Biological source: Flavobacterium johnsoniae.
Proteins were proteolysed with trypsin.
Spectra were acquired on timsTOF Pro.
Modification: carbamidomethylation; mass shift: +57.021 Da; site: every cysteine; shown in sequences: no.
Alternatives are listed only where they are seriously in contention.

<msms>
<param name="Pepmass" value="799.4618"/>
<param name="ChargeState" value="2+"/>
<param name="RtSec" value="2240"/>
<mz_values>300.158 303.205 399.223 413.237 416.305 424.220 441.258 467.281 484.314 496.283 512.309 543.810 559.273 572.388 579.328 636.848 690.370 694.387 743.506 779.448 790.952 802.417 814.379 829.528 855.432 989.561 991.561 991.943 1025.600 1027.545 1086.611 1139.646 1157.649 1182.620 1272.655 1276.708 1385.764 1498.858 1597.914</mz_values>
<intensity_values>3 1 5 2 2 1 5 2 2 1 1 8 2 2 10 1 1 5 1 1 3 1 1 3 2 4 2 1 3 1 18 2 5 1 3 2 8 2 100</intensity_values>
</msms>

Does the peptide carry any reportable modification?
None.

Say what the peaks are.
* 300.158 = int. IDA
* 416.305 = y3
* 484.314 = a5
* 512.309 = b5
* 543.810 = y10²⁺
* 572.388 = y5
* 579.328 = y11²⁺
* 636.848 = y12²⁺
* 790.952 = prec-NH3²⁺
* 829.528 = y8
* 989.561 = y9
* 1086.611 = y10
* 1139.646 = y11-H2O
* 1157.649 = y11
* 1182.620 = b12
* 1385.764 = y13
* 1498.858 = y14
* 1597.914 = prec

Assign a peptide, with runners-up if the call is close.
VLIDAPCSGLGVLKR, almost certain

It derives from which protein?
16S rRNA (Cytosine967-C5)-methyltransferase (SAMN05444388_102336, A0A1M5J1I5), residues 298 to 312; the same sequence is also encoded elsewhere (other genes: 1).

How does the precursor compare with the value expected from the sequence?
m/z (calc) = 799.4584; error = +4.3 ppm.